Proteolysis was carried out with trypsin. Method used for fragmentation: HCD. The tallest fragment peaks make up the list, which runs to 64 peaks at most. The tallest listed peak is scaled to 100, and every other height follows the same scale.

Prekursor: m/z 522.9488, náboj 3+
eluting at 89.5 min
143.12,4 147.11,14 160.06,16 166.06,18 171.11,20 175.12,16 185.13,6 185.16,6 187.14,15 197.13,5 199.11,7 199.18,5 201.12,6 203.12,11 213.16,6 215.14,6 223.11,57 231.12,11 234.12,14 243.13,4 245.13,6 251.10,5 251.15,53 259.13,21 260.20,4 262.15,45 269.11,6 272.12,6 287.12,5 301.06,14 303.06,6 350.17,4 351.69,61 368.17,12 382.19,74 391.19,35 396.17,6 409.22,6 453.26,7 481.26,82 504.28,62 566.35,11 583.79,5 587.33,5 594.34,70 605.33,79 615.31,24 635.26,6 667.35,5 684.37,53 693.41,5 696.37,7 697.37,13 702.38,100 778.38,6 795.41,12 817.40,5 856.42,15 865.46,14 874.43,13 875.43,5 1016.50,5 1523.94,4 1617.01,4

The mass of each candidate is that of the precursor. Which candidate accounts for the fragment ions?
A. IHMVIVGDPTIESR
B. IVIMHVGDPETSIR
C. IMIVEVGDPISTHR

A. b and y ions matched in the spectrum: 15 for A, 10 for B and 2 for C.

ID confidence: 0.99
Annotated peaks: 171.11 -> internal PT-28 | 175.12 -> y1 | 185.16 -> internal VI-28 | 187.14 -> internal TI-28 | 197.13 -> internal TI-18 | 199.11 -> internal PT | 203.12 -> internal MV-28 | 213.16 -> internal VI | 215.14 -> internal TI | 231.12 -> internal MV | 243.13 -> internal IE | 245.13 -> y2-17 | 251.15 -> b2 | 262.15 -> y2 | 269.11 -> internal HM | 272.12 -> internal VGD | 351.69 -> y6^2+ | 368.17 -> internal HMV | 382.19 -> b3 | 391.19 -> y3 | 453.26 -> a4 | 481.26 -> b4 | 504.28 -> y4 | 566.35 -> a5 | 594.34 -> b5 | 605.33 -> y5 | 684.37 -> y6-18 | 693.41 -> b6 | 702.38 -> y6 | 817.40 -> y7 | 856.42 -> y8-18 | 865.46 -> b8 | 874.43 -> y8